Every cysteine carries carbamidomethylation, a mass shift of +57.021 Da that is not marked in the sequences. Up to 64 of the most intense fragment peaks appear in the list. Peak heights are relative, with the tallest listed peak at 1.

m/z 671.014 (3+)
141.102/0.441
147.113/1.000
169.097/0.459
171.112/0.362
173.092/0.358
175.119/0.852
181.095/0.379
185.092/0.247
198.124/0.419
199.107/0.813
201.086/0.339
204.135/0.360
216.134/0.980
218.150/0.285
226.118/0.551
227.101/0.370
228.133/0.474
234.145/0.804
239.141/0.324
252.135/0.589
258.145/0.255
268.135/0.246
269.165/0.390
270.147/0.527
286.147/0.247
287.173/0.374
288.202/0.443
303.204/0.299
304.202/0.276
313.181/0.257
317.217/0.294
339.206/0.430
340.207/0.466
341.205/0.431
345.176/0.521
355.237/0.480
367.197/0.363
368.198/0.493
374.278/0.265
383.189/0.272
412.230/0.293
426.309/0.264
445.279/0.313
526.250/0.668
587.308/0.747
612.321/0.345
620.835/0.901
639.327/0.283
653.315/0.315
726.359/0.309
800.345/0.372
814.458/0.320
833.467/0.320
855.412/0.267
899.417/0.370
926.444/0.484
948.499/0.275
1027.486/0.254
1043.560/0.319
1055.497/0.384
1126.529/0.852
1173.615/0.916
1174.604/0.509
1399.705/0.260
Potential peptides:
#1 APTAALSPEPQDSKEDVKK: strong
Calculated mass: 2010.0269 Da | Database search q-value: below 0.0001 | Neutral mass: 2010.020 Da | Residues whose order the peaks leave open: A1-P2, A4-S7, P8-E9, P10-Q11, S13-D16, V17-K18
Peak annotations: a(2) = 141.102 | y(1) = 147.113 | b(2) = 169.097 | b(3)-H2O = 252.135 | b(3) = 270.147 | int SKE = 345.176 | y(3) = 374.278 | y(10)^2 = 587.308 | y(7) = 833.467 | y(8) = 948.499 | y(10) = 1173.615 | y(12) = 1399.705

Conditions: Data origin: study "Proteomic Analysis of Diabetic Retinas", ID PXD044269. The sample was prepared from Mus musculus. Protein cleavage by trypsin. Instrument and fragmentation method: LTQ Orbitrap Velos, HCD.